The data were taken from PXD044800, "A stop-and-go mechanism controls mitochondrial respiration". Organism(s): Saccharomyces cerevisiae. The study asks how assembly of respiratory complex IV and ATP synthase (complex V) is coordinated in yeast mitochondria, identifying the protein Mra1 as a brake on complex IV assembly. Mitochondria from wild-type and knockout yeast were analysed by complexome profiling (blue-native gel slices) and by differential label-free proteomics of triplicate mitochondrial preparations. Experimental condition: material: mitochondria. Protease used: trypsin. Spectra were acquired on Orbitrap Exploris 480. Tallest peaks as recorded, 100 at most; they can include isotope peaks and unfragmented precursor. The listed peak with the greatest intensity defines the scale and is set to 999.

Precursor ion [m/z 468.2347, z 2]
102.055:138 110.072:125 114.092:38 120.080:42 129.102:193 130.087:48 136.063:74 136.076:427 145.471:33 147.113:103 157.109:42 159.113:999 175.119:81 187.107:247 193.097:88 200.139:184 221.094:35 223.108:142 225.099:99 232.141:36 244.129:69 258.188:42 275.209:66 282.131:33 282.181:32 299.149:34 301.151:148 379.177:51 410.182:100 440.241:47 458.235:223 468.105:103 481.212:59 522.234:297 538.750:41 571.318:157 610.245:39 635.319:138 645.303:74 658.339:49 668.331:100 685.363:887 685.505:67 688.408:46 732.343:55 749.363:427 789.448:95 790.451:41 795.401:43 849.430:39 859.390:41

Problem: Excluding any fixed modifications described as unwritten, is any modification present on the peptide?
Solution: Yes, the peptide bears methylation on E5 and oxidation on M6.

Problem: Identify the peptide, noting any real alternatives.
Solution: SVNIE(me)M(ox)GR (prob. 90%)

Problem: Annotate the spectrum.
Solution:
y1-H2O: 157.109
a2: 159.113
y1: 175.119
b2: 187.107
y2: 232.141
b3: 301.151
y3: 379.177
y4-CH4SO: 458.235
y4: 522.234
y5-CH4SO: 571.318
y5: 635.319
y6-CH4SO: 685.363
y6-NH3: 732.343
y6: 749.363

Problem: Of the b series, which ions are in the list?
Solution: b2 and b3.